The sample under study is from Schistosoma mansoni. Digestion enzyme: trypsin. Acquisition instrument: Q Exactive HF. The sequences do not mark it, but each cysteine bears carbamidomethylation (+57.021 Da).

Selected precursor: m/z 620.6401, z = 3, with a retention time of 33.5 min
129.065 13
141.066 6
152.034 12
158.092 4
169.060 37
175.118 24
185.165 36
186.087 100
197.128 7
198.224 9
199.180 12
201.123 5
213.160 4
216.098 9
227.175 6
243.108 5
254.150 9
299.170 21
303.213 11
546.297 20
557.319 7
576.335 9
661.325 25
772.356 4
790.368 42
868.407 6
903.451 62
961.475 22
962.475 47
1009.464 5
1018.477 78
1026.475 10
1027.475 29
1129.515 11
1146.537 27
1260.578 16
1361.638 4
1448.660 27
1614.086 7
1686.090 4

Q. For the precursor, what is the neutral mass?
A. Multiplying (m/z − 1.00728) by 3 gives a neutral mass of 1858.898 Da.

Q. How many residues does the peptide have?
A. The peptide is 16 residues long.

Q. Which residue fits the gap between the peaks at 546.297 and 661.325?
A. A difference of 115.028 is observed; it matches aspartate (D), residue mass 115.027.

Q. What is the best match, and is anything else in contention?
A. GQILSTNQDLEDNEKR
Match confidence: 99%

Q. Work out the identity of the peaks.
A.
a2	158.092
b2-NH3	169.060
y1	175.118
b2	186.087
IL-CO internal	199.180
LS internal	201.123
TN internal	216.098
IL internal	227.175
NQ internal	243.108
b3	299.170
y2	303.213
y4	546.297
y5	661.325
y6-H2O	772.356
y6	790.368
y7	903.451
y8	1018.477
y9-NH3	1129.515
y9	1146.537
y10	1260.578
y11	1361.638
y12	1448.660

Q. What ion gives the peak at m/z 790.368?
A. Ion y6 is the peak at m/z 790.368: the last 6 residues (EDNEKR), charge 1+.